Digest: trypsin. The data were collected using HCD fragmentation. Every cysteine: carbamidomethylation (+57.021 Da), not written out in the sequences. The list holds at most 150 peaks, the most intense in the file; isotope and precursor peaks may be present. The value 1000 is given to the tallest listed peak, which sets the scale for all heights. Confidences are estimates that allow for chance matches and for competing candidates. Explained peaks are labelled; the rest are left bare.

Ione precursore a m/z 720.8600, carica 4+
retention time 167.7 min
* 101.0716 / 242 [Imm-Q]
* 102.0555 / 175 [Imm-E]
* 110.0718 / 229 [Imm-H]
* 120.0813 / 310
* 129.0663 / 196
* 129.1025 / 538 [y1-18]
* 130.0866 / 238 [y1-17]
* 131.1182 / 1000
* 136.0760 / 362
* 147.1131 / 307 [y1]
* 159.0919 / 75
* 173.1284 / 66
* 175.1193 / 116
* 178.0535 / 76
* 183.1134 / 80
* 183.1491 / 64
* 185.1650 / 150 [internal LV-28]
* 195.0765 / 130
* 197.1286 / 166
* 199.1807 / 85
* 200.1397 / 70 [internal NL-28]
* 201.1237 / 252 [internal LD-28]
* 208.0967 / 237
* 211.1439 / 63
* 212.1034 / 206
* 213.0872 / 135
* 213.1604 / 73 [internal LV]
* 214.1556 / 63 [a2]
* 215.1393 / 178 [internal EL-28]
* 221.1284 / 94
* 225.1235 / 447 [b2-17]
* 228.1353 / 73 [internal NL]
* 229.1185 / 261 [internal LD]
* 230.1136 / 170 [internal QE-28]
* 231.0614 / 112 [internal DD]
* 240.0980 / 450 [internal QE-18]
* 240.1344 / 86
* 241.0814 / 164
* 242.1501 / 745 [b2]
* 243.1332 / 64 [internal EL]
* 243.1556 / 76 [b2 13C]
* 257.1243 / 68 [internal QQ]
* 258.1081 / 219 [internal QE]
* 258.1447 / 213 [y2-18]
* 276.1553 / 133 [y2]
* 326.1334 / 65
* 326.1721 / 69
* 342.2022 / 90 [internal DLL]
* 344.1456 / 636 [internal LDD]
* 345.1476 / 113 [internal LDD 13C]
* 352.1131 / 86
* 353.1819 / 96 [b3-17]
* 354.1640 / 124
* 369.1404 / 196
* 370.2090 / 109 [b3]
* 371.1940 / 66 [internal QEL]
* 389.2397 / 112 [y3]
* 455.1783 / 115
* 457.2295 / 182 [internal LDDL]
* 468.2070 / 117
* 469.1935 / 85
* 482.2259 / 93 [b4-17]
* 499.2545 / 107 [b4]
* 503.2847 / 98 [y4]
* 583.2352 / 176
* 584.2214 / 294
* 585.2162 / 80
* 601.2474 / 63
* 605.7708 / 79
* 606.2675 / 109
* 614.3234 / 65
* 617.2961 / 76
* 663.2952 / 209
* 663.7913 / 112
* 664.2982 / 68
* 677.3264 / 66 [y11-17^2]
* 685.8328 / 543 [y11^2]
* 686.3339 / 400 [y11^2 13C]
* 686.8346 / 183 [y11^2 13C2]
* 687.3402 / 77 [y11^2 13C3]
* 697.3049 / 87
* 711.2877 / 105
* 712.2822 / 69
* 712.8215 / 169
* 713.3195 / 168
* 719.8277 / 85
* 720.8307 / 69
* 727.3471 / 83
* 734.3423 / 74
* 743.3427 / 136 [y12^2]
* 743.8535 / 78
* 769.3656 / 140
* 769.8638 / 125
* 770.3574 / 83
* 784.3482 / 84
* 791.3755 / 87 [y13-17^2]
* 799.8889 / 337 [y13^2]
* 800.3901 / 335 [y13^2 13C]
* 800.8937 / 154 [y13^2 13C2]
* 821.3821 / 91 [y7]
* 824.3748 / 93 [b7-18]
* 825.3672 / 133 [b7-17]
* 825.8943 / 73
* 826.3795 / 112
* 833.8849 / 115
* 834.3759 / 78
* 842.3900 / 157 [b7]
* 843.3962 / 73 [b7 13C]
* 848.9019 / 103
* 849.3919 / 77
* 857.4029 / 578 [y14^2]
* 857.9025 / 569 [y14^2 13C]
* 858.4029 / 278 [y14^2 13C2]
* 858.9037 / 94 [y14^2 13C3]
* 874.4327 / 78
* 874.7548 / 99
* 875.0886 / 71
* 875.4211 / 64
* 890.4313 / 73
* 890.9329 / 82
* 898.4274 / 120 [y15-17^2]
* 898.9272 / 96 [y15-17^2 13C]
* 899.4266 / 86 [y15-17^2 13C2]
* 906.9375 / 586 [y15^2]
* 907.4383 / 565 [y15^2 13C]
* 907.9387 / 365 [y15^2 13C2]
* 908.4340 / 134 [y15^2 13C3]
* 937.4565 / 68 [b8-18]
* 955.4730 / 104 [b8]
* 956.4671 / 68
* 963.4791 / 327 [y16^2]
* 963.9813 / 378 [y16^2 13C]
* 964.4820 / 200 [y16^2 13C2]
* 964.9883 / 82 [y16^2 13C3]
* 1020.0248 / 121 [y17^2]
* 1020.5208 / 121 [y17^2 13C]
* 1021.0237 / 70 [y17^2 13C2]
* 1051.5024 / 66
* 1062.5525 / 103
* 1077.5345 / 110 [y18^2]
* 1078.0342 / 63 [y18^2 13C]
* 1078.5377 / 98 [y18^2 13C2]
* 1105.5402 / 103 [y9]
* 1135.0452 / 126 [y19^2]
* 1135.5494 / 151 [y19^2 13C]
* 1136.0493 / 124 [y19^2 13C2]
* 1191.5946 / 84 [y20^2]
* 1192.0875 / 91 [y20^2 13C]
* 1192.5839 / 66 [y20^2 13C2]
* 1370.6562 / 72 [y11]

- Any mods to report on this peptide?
  None.

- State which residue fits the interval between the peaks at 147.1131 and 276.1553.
  The separation is 129.0422, consistent with glutamate (E) at residue mass 129.0426.

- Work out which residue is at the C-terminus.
  Lysine, i.e. K.

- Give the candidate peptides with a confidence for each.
  - LQQELDDLLVDLDHQRQSACNLEK	0.99

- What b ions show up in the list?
  b2, b3, b4, b7 and b8.

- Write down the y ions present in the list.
  y1, y2, y3, y4, y7, y9, y11, y12, y13, y14, y15, y16, y17, y18, y19 and y20.